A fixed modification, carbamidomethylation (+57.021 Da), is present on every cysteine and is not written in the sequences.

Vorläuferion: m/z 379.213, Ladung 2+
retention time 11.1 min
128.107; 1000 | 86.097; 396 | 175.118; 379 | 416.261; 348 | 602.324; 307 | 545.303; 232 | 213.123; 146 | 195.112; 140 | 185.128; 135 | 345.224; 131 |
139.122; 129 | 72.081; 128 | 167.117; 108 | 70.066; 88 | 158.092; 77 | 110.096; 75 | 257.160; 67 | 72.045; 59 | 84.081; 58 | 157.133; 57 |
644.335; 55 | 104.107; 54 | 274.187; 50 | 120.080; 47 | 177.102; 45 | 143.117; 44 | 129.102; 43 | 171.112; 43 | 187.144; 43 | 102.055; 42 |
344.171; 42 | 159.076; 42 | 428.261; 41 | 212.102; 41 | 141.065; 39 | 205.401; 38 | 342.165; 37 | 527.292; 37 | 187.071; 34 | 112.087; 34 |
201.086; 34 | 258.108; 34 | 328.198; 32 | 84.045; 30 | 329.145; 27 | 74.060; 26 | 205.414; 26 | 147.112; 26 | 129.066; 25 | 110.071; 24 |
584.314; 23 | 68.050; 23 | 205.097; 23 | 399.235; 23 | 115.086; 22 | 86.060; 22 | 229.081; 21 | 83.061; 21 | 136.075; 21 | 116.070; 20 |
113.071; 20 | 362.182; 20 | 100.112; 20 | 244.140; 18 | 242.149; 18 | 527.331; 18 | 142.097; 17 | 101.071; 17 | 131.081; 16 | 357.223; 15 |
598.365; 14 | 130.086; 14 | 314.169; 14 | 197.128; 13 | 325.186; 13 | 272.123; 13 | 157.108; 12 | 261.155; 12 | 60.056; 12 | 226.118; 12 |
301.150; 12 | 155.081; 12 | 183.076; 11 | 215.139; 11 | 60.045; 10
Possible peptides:
1. (+42.01)-LGEAAVR | probable, 85%
Molecular formula: C32H56N10O11
Calculated monoisotopic mass: 756.4130 Da
Bond coverage: 6 of 6
Protein: Methylcrotonoyl-CoA carboxylase subunit alpha, mitochondrial (Mccc1, Q99MR8)
Organism: Mus musculus
Neutral mass: 756.411 Da
Residues whose order the peaks leave open: none
Peak labels:
Imm-V: 72.081
Imm-E-H2O: 84.045
Imm-L/I: 86.097
Imm-E: 102.055
Imm-R-NH3: 112.087
a1: 128.107
int(AV-CO): 143.117
y1-H2O: 157.108
y1-NH3: 158.092
int(GE-CO): 159.076
int(AV): 171.112
y1: 175.118
int(EA-H2O): 183.076
a2: 185.128
int(GE): 187.071
b2-H2O: 195.112
int(EA): 201.086
b2: 213.123
int(AAV): 242.149
y2-NH3: 257.160
int(GEA): 258.108
int(EAA): 272.123
y2: 274.187
a3: 314.169
y3-NH3: 328.198
int(GEAA): 329.145
b3: 342.165
y3: 345.224
y4-NH3: 399.235
y4: 416.261
y5-H2O: 527.292
y5: 545.303
y6-H2O: 584.314
y6: 602.324

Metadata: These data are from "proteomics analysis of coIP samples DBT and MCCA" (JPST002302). The biological source of the sample is Mus musculus. Sample details: treatment: anti-MCCA antibody pull-down. For digestion, trypsin was used. Data were collected with HCD fragmentation on Q Exactive.